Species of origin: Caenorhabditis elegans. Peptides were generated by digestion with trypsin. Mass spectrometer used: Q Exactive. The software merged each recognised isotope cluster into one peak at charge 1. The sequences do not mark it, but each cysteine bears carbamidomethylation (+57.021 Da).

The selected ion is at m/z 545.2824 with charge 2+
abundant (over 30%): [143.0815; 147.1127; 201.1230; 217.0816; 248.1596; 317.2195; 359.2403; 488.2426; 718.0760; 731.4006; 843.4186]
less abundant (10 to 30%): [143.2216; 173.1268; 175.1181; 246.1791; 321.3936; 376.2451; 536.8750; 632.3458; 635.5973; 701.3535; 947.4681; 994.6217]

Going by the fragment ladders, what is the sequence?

The precursor has m/z 545.2824 and charge 2+, which gives a neutral mass of 1088.550 Da.

Take water plus a proton (19.018) as the start and read the y series from the C-terminus:
y1 147.1127: +128.0949 = K
y2 246.1791: +99.0664 = V
y3 317.2195: +71.0404 = A
y5 632.3458: +315.1263 = perhaps E + W (order unknown)
y6 731.4006: +99.0548 = V
y8 947.4681: +216.0675 = perhaps D + T, or E + S (order unknown)
The whole peptide (MH+) lies 142.09 above the last y ion, matching possibly A + A

These singly charged ions give only part of the sequence: <gap 142.09><gap 216.0675>V<gap 315.1263>AVK.

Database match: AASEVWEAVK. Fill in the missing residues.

AA accounts for the 142.09 gap (calc. 142.074).
SE accounts for the 216.0675 gap (calc. 216.075).
WE accounts for the 315.1263 gap (calc. 315.122).
Its calculated mass is 1088.550 Da, and the precursor gives 1088.550.

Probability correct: 99%
Annotated peaks: b2+ = 143.0815; y1+ = 147.1127; int(SE) = 217.0816; y2+ = 246.1791; y3+ = 317.2195; y5+ = 632.3458; y6+ = 731.4006; y7-NH3+ = 843.4186; y8+ = 947.4681